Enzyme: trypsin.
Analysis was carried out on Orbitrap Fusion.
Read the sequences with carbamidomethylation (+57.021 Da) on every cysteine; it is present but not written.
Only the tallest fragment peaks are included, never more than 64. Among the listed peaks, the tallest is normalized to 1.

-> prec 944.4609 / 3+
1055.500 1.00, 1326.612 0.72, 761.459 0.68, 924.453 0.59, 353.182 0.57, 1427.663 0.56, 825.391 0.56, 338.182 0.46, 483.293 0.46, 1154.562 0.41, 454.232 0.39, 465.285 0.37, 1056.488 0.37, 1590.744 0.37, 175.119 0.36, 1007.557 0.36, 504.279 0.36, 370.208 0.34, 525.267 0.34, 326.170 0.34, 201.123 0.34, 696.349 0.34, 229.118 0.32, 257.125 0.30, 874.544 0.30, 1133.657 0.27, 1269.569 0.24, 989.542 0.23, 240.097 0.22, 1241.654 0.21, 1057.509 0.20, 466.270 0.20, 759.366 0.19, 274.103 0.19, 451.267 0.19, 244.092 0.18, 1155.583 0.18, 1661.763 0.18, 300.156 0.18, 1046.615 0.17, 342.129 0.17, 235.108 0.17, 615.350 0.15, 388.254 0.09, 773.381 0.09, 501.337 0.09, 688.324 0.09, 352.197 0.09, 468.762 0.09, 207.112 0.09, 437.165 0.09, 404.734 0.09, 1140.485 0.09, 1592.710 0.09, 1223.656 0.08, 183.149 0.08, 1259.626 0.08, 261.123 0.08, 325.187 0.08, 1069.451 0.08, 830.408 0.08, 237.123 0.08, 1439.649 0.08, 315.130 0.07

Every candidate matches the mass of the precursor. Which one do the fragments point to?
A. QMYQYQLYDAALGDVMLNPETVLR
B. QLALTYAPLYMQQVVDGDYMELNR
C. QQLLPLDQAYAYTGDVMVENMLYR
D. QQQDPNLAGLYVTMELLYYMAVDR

C; QQLLPLDQAYAYTGDVMVENMLYR. b and y ions matched in the spectrum: 1 for A, 2 for B, 17 for C and 2 for D.

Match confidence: 99%
Explained peaks:
175.119: y1
338.182: y2
451.267: y3
696.349: y5
825.391: y6
924.453: y7
1055.500: y8
1154.562: y9
1326.612: y11
1427.663: y12
1590.744: y13
1661.763: y14
257.125: b2
370.208: b3
483.293: b4
1007.557: b9
1241.654: b11
240.097: b2-NH3
352.197: b3-H2O
353.182: b3-NH3
465.285: b4-H2O
466.270: b4-NH3
989.542: b9-H2O
1223.656: b11-H2O
207.112: internal AY-CO
235.108: internal AY
244.092: internal DQ
274.103: internal TGD
315.130: internal DQA
326.170: internal PLD
437.165: internal YTGD
454.232: internal PLDQ
525.267: internal PLDQA
Another precursor seems to contribute: DIAPEDAQEAGGDVAFLSTALPYLGAIK, 3+, precursor 944.81. Ions: b2 229.118, b3 300.156, y4 388.254, y5 501.337, y7 761.459, y8 874.544, y11 1133.657